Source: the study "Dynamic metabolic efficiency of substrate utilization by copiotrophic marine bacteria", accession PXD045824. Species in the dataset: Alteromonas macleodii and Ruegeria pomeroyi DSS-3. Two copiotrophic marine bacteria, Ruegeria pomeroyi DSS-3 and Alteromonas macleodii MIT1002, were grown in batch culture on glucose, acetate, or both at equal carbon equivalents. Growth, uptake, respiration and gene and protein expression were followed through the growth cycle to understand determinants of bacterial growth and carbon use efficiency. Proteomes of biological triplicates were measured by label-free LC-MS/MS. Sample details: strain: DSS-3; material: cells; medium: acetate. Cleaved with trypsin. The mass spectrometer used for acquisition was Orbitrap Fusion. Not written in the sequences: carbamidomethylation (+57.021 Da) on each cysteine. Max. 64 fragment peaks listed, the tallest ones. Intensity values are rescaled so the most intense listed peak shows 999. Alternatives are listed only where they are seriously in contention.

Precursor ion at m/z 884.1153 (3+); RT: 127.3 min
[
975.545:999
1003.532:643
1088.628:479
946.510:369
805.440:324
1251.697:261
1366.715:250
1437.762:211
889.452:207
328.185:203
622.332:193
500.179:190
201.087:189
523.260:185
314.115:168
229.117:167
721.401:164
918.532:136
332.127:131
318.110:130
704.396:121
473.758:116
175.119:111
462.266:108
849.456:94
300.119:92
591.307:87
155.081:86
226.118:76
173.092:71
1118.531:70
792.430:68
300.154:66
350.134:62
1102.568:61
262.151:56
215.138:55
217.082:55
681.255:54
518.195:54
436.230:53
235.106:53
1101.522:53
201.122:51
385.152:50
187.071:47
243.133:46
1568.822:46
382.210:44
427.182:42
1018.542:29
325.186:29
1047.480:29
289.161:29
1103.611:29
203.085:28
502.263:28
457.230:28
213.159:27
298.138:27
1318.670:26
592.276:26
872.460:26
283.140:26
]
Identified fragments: 175.119 y1 +R; 289.161 y3 +GG; 436.230 y4 +F; 523.260 y5 +S; 622.332 y6 +V; 721.401 y7 +V; 792.430 y8 +A; 849.456 y9 +G; 946.510 y10 +P; 473.758 y10 2+; 1003.532 y11 +G; 502.263 y11 2+; 1318.670 y14 +DTV; 229.117 b2 +ID; 328.185 b3 +V; 1118.531 b10; 201.122 a2; 226.118 int(PGA); 283.140 int(GPGA); 325.186 int(PGAV); 457.230 int(DVIE)
Leading candidate: IDVIENTDFALTDTVGPGAVVSFGGR
Posterior probability: 99%
Elemental formula: C117H184N30O40
Precursor mass error: -1.7 ppm
Bonds covered: 14 of 25
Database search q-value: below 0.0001